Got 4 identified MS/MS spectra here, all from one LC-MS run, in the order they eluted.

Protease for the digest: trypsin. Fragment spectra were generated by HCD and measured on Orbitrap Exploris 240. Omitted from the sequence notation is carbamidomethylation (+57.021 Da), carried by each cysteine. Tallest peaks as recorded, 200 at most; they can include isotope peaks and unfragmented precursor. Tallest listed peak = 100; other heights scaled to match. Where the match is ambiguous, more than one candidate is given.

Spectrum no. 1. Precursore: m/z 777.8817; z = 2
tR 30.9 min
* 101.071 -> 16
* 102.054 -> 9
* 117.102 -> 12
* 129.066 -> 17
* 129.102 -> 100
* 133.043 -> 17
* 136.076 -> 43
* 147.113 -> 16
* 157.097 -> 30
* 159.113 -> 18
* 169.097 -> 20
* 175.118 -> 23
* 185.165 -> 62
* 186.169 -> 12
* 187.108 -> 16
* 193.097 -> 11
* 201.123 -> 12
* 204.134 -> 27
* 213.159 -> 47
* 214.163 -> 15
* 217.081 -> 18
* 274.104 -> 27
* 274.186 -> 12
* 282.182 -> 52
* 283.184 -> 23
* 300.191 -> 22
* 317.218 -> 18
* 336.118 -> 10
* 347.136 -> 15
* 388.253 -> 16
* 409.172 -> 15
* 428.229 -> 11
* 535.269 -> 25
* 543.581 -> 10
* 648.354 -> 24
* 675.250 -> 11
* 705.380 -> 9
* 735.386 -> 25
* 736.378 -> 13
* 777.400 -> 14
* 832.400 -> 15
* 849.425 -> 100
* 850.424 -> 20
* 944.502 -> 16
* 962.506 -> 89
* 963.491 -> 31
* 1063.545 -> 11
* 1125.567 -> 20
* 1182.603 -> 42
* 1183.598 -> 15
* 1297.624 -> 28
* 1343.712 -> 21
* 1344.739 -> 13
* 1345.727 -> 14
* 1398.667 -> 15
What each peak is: 175.12 is y1, 274.19 is y2, 535.27 is y4, 648.35 is y5, 735.39 is y6, 849.43 is y7, 962.51 is y8, 1125.57 is y9, 1182.60 is y10, 1297.62 is y11, 1398.67 is y12, 157.10 is b2, 832.40 is y7-NH3, 944.50 is y8-H2O, 129.10 is a2, 201.12 is int VT, 217.08 is int TD, 274.10 is int TDG, 336.12 is int DGY, 133.04 is imm(C(cam)), 136.08 is imm(Y), 850.42 is y7 iso1, 1183.60 is y10 iso1
Suggested sequence: GVTDGYLNSLCTVR
Est. probability: 99%
Modified residues: only the fixed ones; Elemental formula: C65H107N19O23S; Theoretical neutral mass: 1553.7508 Da; Precursor error: -1.3 ppm

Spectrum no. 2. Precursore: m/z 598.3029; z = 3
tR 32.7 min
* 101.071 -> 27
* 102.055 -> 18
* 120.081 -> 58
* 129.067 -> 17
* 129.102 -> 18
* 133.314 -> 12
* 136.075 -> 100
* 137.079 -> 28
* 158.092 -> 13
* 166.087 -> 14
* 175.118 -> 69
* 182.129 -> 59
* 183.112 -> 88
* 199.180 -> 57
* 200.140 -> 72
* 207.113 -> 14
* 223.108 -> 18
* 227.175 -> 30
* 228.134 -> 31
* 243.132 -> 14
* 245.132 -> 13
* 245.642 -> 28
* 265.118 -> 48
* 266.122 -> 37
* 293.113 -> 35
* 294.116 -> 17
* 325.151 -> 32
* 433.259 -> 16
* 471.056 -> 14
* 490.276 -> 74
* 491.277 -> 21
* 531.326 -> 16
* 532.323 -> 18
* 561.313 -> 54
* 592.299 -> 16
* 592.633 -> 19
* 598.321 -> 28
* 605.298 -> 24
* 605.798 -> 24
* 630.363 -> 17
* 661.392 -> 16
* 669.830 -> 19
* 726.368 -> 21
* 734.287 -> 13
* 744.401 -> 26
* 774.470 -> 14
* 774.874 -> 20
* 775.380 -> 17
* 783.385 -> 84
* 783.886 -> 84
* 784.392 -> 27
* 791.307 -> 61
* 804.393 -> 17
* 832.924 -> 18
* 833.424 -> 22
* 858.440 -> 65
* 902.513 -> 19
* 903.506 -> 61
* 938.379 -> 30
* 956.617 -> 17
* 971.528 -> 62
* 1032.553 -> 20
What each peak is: 175.12 is y1, 490.28 is y4, 245.64 is y4^2, 561.31 is y5, 605.30 is y11^2, 669.83 is y12^2, 726.37 is y13^2, 783.39 is y14^2, 832.92 is y15^2, 228.13 is b2, 158.09 is y1-NH3, 774.87 is y14-NH3^2, 325.15 is b3-NH3, 101.07 is a1, 200.14 is a2, 592.30 is p-H2O^3, 102.06 is imm(E), 120.08 is imm(F), 491.28 is y4 iso1, 592.63 is p-H2O^3 iso1, 605.80 is y11^2 iso1, 775.38 is y14-NH3^2 iso1, 783.89 is y14^2 iso1, 784.39 is y14^2 iso2, 833.42 is y15^2 iso1
Suggested sequence: QVNLEIGVNNEAPFAR and a sodium ion in place of a proton (+21.982 Da), position not fixed by the fragments
Est. probability: 90%

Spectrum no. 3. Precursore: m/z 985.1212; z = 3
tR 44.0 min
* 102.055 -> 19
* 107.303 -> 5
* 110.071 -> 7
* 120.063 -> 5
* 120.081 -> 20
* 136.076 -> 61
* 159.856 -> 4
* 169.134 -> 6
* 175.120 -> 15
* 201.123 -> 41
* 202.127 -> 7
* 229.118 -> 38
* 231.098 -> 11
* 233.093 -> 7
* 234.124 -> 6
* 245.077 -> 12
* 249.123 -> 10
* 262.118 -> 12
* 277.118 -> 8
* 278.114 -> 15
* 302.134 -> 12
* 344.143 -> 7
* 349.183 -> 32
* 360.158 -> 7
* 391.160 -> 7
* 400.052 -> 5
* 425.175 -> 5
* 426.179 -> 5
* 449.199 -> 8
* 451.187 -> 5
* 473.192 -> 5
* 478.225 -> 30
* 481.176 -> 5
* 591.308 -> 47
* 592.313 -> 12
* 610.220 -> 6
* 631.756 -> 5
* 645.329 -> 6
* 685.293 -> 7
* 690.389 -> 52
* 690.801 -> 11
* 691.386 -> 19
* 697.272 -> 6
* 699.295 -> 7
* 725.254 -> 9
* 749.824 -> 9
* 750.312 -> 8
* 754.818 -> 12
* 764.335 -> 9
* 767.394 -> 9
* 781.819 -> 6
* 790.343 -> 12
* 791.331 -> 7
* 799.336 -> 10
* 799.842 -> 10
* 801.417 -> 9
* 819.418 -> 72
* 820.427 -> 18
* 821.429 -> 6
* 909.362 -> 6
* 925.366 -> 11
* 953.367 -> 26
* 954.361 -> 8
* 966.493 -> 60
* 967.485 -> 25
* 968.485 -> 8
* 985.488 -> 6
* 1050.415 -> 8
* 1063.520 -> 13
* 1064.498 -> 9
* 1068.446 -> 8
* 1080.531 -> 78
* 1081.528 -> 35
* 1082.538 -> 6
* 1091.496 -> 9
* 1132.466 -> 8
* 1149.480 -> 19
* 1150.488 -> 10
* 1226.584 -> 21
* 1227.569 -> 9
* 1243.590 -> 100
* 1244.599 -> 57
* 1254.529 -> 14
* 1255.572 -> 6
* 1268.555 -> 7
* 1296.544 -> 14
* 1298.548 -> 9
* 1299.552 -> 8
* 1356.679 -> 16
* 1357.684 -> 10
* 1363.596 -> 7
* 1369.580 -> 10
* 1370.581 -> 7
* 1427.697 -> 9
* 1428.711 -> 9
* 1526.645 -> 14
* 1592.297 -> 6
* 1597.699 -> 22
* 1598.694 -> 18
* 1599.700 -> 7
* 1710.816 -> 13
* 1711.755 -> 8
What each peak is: 175.12 is y1, 349.18 is y3, 478.23 is y4, 591.31 is y5, 690.39 is y6, 819.42 is y7, 966.49 is y8, 1080.53 is y9, 1243.59 is y10, 1356.68 is y11, 1427.70 is y12, 229.12 is b2, 344.14 is b3, 473.19 is b4, 953.37 is b8, 1050.42 is b9, 1149.48 is b10, 1296.54 is b11, 699.30 is b12^2, 1526.65 is b13, 1597.70 is b14, 799.34 is b14^2, 801.42 is y7-H2O, 1063.52 is y9-NH3, 1226.58 is y10-NH3, 1132.47 is b10-NH3, 690.80 is b12-NH3^2, 754.82 is b13-H2O^2, 790.34 is b14-H2O^2, 201.12 is a2, 925.37 is a8, 1268.56 is a11, 231.10 is int TE, 234.12 is int NF-CO, 245.08 is int ED, 249.12 is int FT, 262.12 is int NF, 277.12 is int FE, 278.11 is int YN, 302.13 is int TEA, 391.16 is int NFE, 449.20 is int FTEA, 481.18 is int NDNH, 102.06 is imm(E), 110.07 is imm(H), 120.08 is imm(F), 136.08 is imm(Y), 202.13 is a2 iso1, 592.31 is y5 iso1, 799.84 is b14^2 iso1, 820.43 is y7 iso1, 821.43 is y7 iso2, 1081.53 is y9 iso1, 1082.54 is y9 iso2, 1150.49 is b10 iso1, 1244.60 is y10 iso1, 1357.68 is y11 iso1, 1428.71 is y12 iso1, 1598.69 is b14 iso1, 1599.70 is b14 iso2
Suggested sequence: VEDENDNHPVFTEAIYNFEVLESSR
Est. probability: 99%
Modified residues: none; Elemental formula: C129H189N33O47; Theoretical neutral mass: 2952.3414 Da; Precursor error: +0.1 ppm

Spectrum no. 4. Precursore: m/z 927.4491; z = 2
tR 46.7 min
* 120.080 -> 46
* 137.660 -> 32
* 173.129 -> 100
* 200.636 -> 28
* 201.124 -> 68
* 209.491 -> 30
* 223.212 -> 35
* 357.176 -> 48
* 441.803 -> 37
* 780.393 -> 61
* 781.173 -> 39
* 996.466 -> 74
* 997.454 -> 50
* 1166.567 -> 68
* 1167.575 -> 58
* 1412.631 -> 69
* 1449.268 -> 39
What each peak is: 780.39 is y6, 996.47 is y8, 1166.57 is y10, 1412.63 is y12, 201.12 is b2, 173.13 is a2, 357.18 is int LQD, 120.08 is imm(F), 1167.58 is y10 iso1
Suggested sequence: SILQDMGITDIFDETR
Est. probability: 90%
Modified residues: none; Elemental formula: C79H128N20O29S; Theoretical neutral mass: 1852.8877 Da; Precursor error: -2.2 ppm